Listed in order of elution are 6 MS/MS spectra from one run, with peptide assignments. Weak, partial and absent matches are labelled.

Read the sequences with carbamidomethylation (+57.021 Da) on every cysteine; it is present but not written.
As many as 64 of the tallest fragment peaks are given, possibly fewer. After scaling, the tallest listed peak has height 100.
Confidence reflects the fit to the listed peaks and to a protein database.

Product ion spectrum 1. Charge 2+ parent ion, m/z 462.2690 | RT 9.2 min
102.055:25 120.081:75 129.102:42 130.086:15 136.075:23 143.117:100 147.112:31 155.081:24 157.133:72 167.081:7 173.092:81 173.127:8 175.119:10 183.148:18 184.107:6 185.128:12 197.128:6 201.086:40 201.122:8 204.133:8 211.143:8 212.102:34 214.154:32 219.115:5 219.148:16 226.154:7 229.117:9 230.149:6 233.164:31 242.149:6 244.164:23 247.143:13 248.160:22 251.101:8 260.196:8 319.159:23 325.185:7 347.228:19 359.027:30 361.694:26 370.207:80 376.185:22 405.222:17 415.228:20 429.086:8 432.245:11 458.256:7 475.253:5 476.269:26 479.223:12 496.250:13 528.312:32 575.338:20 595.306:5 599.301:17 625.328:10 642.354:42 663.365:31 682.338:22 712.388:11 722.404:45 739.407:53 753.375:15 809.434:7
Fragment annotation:
- 147.112: y1 +K
- 244.164: y2 +P
- 415.228: y4 +GN
- 528.312: y5 +L
- 642.354: y6 +N
- 739.407: y7 +P
- 370.207: y7++
- 185.128: b2 +AI
- 129.102: y1-H2O
- 130.086: y1-NH3
- 226.154: y2-H2O
- 625.328: y6-NH3
- 361.694: y7-NH3++
- 157.133: a2
- 325.185: internal IPN
- 496.250: internal PNLGN
Proposed sequence: AIPNLGNPK (confidence 95%)
Precursor error: -0.2 ppm | Explained intensity: 33% | Cleavages seen: 6 of 8 | Source protein: Apoptosis inhibitor 5 homolog (api5, Q54CL0)

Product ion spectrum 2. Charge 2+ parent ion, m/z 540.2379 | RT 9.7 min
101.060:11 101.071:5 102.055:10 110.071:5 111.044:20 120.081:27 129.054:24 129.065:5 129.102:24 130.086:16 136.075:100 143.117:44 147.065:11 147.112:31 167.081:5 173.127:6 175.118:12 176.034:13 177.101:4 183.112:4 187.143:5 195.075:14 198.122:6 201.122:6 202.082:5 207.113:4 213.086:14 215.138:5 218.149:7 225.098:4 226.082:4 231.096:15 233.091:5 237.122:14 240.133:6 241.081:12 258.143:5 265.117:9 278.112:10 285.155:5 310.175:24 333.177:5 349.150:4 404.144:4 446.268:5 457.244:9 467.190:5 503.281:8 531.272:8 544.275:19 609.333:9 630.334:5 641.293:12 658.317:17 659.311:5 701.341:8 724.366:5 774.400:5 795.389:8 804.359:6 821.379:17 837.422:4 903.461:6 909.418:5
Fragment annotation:
- 147.112: y1 +K
- 310.175: y2 +Y
- 457.244: y3 +F
- 544.275: y4 +S
- 658.317: y5 +N
- 821.379: y6 +Y
- 129.102: y1-H2O
- 130.086: y1-NH3
- 641.293: y5-NH3
- 804.359: y6-NH3
- 241.081: b2-H2O
- 404.144: b3-H2O
- 102.055: a1
- 231.096: a2
- 202.082: internal NS
- 278.112: internal YN
- 349.150: internal NSF
- 120.081: imm. F
- 136.075: imm. Y
Proposed sequence: EEYNSFYK (confidence 98%)
Precursor error: +0.5 ppm | Explained intensity: 49% | Cleavages seen: 6 of 7 | Source protein: Heat shock cognate 90 kDa protein (hspD, P54651)

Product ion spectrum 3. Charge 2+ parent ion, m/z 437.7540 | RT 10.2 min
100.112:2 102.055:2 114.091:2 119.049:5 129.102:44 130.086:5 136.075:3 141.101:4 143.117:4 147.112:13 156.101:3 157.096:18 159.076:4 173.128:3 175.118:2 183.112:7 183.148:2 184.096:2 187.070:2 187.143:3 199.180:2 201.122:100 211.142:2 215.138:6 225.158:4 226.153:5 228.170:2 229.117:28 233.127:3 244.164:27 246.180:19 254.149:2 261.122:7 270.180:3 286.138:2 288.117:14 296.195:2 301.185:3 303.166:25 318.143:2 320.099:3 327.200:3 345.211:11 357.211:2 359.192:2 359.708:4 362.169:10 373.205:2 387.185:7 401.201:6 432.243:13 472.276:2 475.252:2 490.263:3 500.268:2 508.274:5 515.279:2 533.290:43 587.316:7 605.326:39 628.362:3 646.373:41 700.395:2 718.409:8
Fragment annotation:
- 147.112: y1 +K
- 244.164: y2 +P
- 345.211: y3 +T
- 508.274: y4 +Y
- 605.326: y5 +P
- 303.166: y5++
- 718.409: y6 +L
- 359.708: y6++
- 157.096: b2 +GV
- 270.180: b3 +L
- 130.086: y1-NH3
- 226.153: y2-H2O
- 327.200: y3-H2O
- 490.263: y4-H2O
- 587.316: y5-H2O
- 700.395: y6-H2O
- 129.102: a2
- 362.169: internal PYT
- 475.252: internal LPYT
- 136.075: imm. Y
Proposed sequence: GVLPYTPK (confidence 95%)
Precursor error: -2.9 ppm | Explained intensity: 39% | Cleavages seen: 6 of 7 | Source protein: Gamete and mating-type specific protein A (gmsA, Q54ME1)

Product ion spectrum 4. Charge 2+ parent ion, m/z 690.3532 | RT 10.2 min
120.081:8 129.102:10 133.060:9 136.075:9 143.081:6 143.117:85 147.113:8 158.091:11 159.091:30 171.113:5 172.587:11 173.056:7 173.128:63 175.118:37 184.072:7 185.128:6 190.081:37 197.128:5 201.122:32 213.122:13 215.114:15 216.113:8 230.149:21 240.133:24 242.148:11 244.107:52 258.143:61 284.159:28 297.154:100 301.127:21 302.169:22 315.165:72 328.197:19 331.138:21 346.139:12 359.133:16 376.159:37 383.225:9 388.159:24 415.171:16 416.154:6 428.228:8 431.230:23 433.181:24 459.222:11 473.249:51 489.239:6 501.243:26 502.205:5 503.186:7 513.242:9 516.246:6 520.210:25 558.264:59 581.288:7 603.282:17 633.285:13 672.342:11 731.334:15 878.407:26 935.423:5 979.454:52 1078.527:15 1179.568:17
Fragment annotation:
- 175.118: y1 +R
- 489.239: y4 +GEQ
- 603.282: y5 +N
- 731.334: y6 +Q
- 878.407: y7 +F
- 979.454: y8 +T
- 1078.527: y9 +V
- 1179.568: y10 +T
- 201.122: b2 +SI
- 302.169: b3 +T
- 158.091: y1-NH3
- 581.288: y10-H2O++
- 284.159: b3-H2O
- 383.225: b4-H2O
- 173.128: a2
- 120.081: imm. F
Proposed sequence: SITVTFQNGEQR (confidence 90%)
Precursor error: +5.6 ppm | Explained intensity: 26% | Cleavages seen: 8 of 11

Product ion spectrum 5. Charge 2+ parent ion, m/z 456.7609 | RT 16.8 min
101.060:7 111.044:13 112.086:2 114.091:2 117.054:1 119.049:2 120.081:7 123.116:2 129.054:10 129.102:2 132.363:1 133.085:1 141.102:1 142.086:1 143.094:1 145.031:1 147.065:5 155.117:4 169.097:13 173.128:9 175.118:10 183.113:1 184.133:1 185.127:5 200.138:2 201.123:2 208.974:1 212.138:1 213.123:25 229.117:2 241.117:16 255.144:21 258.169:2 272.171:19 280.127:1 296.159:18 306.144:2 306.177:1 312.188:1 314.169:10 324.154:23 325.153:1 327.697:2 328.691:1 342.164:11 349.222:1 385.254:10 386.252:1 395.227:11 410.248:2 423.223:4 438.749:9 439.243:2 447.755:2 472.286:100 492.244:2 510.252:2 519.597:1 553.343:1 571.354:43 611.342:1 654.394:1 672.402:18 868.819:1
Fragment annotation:
- 175.118: y1 +R
- 385.254: y3 +PL
- 472.286: y4 +S
- 672.402: y6 +LS
- 241.117: b2 +[Acetyl]-TP
- 654.394: y6-H2O
- 327.697: y6-H2O++
- 423.223: b4-H2O
- 510.252: b5-H2O
- 213.123: a2
- 447.755: precursor-H2O++
- 112.086: imm. R-NH3
Proposed sequence: [Acetyl]-TPLSSPLR (confidence 35%)

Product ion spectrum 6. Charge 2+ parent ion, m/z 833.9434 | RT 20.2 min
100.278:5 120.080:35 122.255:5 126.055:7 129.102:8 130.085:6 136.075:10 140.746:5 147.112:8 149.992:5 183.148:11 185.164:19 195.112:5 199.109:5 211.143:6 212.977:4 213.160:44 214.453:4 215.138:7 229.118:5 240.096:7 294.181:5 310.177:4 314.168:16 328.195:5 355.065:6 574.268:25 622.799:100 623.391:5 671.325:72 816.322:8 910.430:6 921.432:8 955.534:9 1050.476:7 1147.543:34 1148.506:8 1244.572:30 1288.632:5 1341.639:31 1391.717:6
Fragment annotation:
- 921.432: y7
- 1050.476: y8 +E
- 1147.543: y9 +P
- 574.268: y9++
- 1244.572: y10 +P
- 622.799: y10++
- 1341.639: y11 +P
- 671.325: y11++
- 213.160: b2 +IV
- 1391.717: b12
- 185.164: a2
- 183.148: internal LP-CO
- 195.112: internal PP
- 211.143: internal LP
- 120.080: imm. F
- 136.075: imm. Y
Proposed sequence: IVLPPPEYFTFSTR (confidence 90%)
Precursor error: -2.6 ppm | Explained intensity: 74% | Cleavages seen: 7 of 13 | Source protein: 5'3'-exonuclease N- and I-domain-containing protein (DDB_G0281151, Q54UD1)

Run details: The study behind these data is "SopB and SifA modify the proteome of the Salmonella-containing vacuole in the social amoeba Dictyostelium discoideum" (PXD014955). Organisms in this study: Dictyostelium discoideum and Salmonella enterica subsp. enterica serovar Typhimurium str. 14028S. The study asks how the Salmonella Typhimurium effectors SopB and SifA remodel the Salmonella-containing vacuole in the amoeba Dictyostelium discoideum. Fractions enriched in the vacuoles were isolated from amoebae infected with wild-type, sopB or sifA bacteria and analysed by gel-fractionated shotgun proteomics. Conditions of this sample: fraction: gel slice 4. Peptides were generated by digestion with trypsin. The spectra come from Q Exactive, and fragmentation was by HCD.